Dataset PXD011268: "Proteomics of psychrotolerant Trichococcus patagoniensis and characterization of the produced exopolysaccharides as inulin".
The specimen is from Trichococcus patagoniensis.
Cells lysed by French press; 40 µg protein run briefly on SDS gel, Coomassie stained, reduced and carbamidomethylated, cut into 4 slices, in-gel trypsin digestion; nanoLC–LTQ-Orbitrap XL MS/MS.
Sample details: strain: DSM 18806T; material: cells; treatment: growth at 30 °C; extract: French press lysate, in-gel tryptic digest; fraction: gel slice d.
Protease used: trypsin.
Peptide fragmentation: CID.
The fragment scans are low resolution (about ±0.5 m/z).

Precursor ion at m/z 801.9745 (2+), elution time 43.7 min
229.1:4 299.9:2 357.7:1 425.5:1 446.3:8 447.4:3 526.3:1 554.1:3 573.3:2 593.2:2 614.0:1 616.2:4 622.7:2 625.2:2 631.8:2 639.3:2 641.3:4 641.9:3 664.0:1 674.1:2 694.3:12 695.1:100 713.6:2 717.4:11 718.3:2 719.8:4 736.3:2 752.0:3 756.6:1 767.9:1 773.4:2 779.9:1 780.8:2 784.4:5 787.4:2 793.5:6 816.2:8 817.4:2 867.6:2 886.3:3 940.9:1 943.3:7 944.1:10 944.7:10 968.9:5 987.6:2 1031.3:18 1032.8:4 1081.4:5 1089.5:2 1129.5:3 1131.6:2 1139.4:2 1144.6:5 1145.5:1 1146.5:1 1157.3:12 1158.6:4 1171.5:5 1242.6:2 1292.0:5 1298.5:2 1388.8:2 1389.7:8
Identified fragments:
* 446.3 = y4
* 616.2 = y6
* 717.4 = y7
* 816.2 = y8
* 944.7 = y9
* 1031.3 = y10
* 1144.6 = y11
* 1388.8 = y13
* 695.1 = y13 2+
* 787.4 = b7
* 886.3 = b8
* 987.6 = b9
* 1157.3 = b11
* 554.1 = b5-H2O
* 641.3 = b6-H2O
* 447.4 = y4 13C
* 718.3 = y7 13C
* 1145.5 = y11 13C
Call: TIPFLSKVTGIPMAK [almost certain]
Modifications: none
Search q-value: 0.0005
Protein match: carbamoyl-phosphate synthase (glutamine-hydrolyzing) (C8U37_1349, A0A2T5I7R2)
Protein positions: 58-72
Neutral mass: 1601.934 Da